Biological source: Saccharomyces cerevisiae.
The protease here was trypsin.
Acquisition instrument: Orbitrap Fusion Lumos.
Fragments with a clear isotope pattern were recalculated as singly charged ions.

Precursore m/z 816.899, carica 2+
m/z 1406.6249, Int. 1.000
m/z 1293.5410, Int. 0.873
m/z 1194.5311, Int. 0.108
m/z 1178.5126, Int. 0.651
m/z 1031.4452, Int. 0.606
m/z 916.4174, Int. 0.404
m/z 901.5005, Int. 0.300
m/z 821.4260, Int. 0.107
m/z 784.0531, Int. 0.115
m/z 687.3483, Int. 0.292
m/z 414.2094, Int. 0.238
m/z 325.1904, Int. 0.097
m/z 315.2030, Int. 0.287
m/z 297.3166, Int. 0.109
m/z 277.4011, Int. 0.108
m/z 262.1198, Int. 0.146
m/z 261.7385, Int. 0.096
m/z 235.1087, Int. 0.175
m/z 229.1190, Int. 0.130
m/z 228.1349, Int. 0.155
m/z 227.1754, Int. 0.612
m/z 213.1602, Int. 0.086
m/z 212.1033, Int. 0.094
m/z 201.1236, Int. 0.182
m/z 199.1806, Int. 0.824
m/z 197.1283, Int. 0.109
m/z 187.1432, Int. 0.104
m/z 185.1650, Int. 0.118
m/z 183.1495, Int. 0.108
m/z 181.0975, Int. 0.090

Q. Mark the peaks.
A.
687.3483,y5
916.4174,y7
1031.4452,y8
1178.5126,y9
1293.5410,y10
1406.6249,y11
227.1754,b2
199.1806,a2
201.1236,internal LD-CO
229.1190,internal LD

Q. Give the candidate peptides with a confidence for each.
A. ILLDFDNDYSVYR (confidence 99%)

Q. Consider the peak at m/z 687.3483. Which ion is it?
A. m/z 687.3483 is labelled y5, which refers to the last 5 residues (YSVYR), charge 1+.

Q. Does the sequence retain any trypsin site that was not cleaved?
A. The peptide contains none.

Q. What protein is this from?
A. Transcription factor PDR1 (PDR1, P12383), residues 735 to 747.

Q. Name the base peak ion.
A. Ion y11 is the peak at m/z 1406.6249: the last 11 residues (LDFDNDYSVYR), charge 1+.